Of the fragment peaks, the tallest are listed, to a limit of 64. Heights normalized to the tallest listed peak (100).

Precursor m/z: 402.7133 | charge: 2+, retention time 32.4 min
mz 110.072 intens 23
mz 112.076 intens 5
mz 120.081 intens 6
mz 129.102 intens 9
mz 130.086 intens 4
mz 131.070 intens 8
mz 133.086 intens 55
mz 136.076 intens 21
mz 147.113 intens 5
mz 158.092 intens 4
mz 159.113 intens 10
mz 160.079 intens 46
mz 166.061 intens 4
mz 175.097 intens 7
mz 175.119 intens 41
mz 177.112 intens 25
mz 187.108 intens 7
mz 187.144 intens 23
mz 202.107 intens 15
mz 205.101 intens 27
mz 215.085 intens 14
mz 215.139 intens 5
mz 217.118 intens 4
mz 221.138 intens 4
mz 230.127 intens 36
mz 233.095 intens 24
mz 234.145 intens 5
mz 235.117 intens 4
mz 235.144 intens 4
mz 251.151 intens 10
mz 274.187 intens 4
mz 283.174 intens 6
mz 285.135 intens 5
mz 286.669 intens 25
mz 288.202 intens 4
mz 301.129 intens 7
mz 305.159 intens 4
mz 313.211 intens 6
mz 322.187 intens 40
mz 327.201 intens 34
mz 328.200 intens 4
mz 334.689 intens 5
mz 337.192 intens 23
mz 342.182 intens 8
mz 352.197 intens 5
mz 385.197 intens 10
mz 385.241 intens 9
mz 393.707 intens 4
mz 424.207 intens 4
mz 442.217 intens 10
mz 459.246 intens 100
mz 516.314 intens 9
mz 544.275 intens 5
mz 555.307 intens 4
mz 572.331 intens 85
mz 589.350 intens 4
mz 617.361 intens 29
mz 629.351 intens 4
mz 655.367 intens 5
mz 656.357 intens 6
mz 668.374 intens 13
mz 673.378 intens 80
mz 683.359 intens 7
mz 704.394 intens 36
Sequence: MTIHFR
Probability: 0.99
Precursor mass error: +1.0 ppm | Matched intensity: 54% | Protein: Scavenger receptor cysteine-rich domain-containing protein DMBT1 (DMBT1, Q9UGM3) | Protein's organism: Homo sapiens | Precursor neutral mass: 803.412 Da
Explained peaks: 110.072 immonium H | 120.081 immonium F | 158.092 y1-NH3 | 175.119 y1 | 187.144 internal TI-CO | 205.101 a2 | 215.085 b2-H2O | 215.139 internal TI | 233.095 b2 | 251.151 internal IH | 285.135 internal HF | 286.669 y4++ | 305.159 y2-NH3 | 322.187 y2 | 337.192 y5++ | 352.197 internal TIH | 393.707 prec-H2O++ | 442.217 y3-NH3 | 459.246 y3 | 555.307 y4-NH3 | 572.331 y4 | 655.367 y5-H2O | 656.357 y5-NH3 | 673.378 y5

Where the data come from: Source species: Homo sapiens. Digestion protease: trypsin. How were the ions fragmented? By HCD.